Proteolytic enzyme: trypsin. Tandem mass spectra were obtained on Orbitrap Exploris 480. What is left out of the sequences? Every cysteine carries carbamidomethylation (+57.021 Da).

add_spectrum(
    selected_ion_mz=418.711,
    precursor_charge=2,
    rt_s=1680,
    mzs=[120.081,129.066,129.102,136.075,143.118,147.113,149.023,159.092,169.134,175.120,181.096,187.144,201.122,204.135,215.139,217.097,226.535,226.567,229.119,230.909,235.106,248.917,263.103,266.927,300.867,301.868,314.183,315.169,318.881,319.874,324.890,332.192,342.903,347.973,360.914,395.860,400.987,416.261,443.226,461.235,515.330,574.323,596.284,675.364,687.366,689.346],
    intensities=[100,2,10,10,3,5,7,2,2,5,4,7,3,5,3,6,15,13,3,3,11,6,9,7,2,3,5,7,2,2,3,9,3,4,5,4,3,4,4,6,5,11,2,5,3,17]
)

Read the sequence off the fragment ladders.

Precursor record: m/z 418.711 | charge 2+ | neutral mass 835.407 Da.

In the y series, reading runs from the C-terminus and begins at water plus a proton (19.018):
y1 147.113: +128.095 = K
y2 204.135: +57.022 = G
y3 332.192: +128.057 = Q
y4 461.235: +129.043 = E
y5 574.323: +113.088 = L/I
y6 689.346: +115.023 = D
Step from the final y ion to the whole peptide (MH+): 147.07 = F

The peptide comes out as FDLEQGK, calculated mass 835.408 Da. The mass differences alone cannot distinguish L from I.

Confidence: 99%
Labelled peaks: 120.081: Imm-F, 129.102: y1-H2O+, 147.113: y1+, 201.122: int DL-CO, 204.135: y2+, 229.119: int DL, 235.106: a2+, 263.103: b2+, 314.183: y3-H2O+, 315.169: y3-NH3+, 332.192: y3+, 443.226: y4-H2O+, 461.235: y4+, 574.323: y5+, 689.346: y6+